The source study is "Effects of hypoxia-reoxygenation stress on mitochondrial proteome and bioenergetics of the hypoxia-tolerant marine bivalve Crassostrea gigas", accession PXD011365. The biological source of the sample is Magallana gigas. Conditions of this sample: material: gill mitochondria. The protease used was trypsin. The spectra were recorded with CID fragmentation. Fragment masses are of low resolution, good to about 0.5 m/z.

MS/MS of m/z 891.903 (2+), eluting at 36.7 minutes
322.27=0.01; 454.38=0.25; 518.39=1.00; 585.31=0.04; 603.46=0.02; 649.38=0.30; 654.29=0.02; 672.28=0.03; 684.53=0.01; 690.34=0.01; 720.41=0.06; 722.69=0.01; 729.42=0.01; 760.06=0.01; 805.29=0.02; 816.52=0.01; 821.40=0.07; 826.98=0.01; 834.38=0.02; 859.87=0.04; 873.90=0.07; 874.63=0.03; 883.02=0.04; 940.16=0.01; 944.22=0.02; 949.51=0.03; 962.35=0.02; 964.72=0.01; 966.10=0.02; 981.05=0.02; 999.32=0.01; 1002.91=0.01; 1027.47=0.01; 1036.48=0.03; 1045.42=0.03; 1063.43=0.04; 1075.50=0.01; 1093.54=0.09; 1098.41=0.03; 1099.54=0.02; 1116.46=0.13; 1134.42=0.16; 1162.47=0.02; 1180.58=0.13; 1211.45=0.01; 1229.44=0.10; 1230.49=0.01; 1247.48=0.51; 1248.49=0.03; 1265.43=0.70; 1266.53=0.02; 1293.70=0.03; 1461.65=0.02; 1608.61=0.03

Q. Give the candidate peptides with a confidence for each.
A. SDDATLSGSQTAMPVM[+15.9949]R, very high

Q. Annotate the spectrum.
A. y2 322.27; y4 518.39; y5 649.38; y6 720.41; y7 821.40; y8 949.51; y9 1036.48; y10 1093.54; y11 1180.58; y12 1293.70; b7 690.34; b9 834.38; b10 962.35; b11 1063.43; b12 1134.42; b13 1265.43; b15 1461.65; b16 1608.61; y10-H2O 1075.50; b6-H2O 585.31; b7-H2O 672.28; b11-H2O 1045.42; b12-H2O 1116.46; b13-H2O 1247.48; precursor-H2O^2 883.02; b13+i 1266.53